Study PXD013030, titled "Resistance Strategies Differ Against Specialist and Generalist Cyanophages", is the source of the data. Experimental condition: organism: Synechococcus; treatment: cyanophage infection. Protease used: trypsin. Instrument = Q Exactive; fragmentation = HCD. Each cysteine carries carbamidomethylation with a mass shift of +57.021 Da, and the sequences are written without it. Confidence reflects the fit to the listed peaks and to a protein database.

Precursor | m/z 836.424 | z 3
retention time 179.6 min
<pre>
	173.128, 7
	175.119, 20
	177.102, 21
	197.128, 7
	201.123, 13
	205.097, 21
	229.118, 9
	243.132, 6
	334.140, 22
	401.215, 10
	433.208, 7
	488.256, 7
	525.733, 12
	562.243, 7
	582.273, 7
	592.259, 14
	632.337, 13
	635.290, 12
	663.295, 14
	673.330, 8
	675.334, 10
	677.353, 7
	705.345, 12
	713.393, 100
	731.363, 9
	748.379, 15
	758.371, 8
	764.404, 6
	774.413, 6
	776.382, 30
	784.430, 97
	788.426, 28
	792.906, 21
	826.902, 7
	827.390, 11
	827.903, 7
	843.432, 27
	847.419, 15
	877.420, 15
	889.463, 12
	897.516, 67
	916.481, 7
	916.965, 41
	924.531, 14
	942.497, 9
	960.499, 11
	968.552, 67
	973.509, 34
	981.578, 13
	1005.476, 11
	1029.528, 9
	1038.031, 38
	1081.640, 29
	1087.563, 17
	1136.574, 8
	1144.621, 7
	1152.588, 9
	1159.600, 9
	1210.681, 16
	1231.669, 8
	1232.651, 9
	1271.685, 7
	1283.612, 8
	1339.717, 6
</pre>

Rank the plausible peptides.
GFEVELFTGRPDGTNVGVASEVAR, probability 99%

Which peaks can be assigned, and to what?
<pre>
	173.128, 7 [?]
	175.119, 20 [y1]
	177.102, 21 [a2]
	197.128, 7 [?]
	201.123, 13 [int EV-CO]
	205.097, 21 [b2]
	229.118, 9 [int EV]
	243.132, 6 [int EL]
	334.140, 22 [b3]
	401.215, 10 [?]
	433.208, 7 [b4]
	488.256, 7 [?]
	525.733, 12 [?]
	562.243, 7 [?]
	582.273, 7 [?]
	592.259, 14 [?]
	632.337, 13 [y6]
	635.290, 12 [?]
	663.295, 14 [?]
	673.330, 8 [?]
	675.334, 10 [b6]
	677.353, 7 [?]
	705.345, 12 [?]
	713.393, 100 [y7-H2O]
	731.363, 9 [?]
	748.379, 15 [?]
	758.371, 8 [?]
	764.404, 6 [y15^2]
	774.413, 6 [?]
	776.382, 30 [?]
	784.430, 97 [?]
	788.426, 28 [y8]
	792.906, 21 [y16^2]
	826.902, 7 [?]
	827.390, 11 [?]
	827.903, 7 [?]
	843.432, 27 [y17^2]
	847.419, 15 [?]
	877.420, 15 [?]
	889.463, 12 [?]
	897.516, 67 [?]
	916.481, 7 [?]
	916.965, 41 [y18^2]
	924.531, 14 [?]
	942.497, 9 [?]
	960.499, 11 [?]
	968.552, 67 [?]
	973.509, 34 [y19^2]
	981.578, 13 [?]
	1005.476, 11 [?]
	1029.528, 9 [?]
	1038.031, 38 [y20^2]
	1081.640, 29 [?]
	1087.563, 17 [y21^2]
	1136.574, 8 [b10]
	1144.621, 7 [?]
	1152.588, 9 [?]
	1159.600, 9 [y12]
	1210.681, 16 [?]
	1231.669, 8 [?]
	1232.651, 9 [?]
	1271.685, 7 [?]
	1283.612, 8 [?]
	1339.717, 6 [?]
</pre>
Likely also present: LGYEELALAPEQALR, charge 2, m/z 836.95; its peaks: b5 592.259, b6 705.345, b7 776.382, y7 784.430, b8 889.463, y8 897.516, b9 960.499, y9 968.552, y10 1081.640, y11 1210.681, y12 1339.717